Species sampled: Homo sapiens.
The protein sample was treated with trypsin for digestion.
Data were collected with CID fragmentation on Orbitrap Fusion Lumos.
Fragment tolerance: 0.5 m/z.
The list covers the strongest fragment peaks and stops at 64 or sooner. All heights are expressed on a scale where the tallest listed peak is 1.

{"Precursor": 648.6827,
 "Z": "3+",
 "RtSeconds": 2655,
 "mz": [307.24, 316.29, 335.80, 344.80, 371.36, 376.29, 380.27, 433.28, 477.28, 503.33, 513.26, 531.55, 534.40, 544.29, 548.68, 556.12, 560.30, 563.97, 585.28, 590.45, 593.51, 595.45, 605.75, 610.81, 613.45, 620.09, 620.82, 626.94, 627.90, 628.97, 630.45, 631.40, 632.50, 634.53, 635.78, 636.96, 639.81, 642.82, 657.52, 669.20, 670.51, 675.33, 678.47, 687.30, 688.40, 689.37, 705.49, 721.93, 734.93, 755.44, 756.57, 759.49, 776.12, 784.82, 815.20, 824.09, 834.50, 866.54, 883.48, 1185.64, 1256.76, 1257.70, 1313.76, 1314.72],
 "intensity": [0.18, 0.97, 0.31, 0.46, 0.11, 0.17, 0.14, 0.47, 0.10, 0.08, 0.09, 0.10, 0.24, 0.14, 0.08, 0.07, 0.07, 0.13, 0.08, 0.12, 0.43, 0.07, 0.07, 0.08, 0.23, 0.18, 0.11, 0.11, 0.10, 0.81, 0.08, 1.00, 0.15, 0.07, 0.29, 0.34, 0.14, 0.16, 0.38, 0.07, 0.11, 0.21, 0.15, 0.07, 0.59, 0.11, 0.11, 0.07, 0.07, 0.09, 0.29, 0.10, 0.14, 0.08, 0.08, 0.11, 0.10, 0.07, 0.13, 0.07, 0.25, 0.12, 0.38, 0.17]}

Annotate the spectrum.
{"376.29": "y1 +K(tmt)", "433.28": "y2 +G", "534.40": "y3 +T", "631.40": "y4 +P", "316.29": "y4++", "688.40": "y5 +G", "344.80": "y5++", "759.49": "y6 +A", "380.27": "y6++", "531.55": "y10++", "595.45": "y11++ +Q", "824.09": "y15++", "513.26": "b5", "755.44": "b7 +NQ", "883.48": "b8 +Q", "1185.64": "b12", "593.51": "b12++", "1256.76": "b13 +A", "628.97": "b13++", "1313.76": "b14 +G", "657.52": "b14++", "756.57": "b16++ +PT", "784.82": "b17++ +G", "613.45": "y4-H2O", "670.51": "y5-H2O", "866.54": "b8-NH3", "776.12": "b17-H2O++", "642.82": "precursor-H2O+++", "632.50": "y4 13C", "689.37": "y5 13C", "1257.70": "b13 13C", "1314.72": "b14 13C"}

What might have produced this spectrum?
LALSQNQQSSGAAGPTGK(tmt) (confidence 99%)

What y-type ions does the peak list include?
y1, y2, y3, y4, y5, y6, y10, y11 and y15.

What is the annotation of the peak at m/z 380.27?
The identity of the m/z 380.27 peak is y6++: the last 6 residues (AGPTGK), charge 2+.

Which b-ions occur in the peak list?
b5, b7, b8, b12, b13, b14, b16 and b17.

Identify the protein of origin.
Luc7-like protein 3 (LUC7L3, O95232), residues 107 to 124.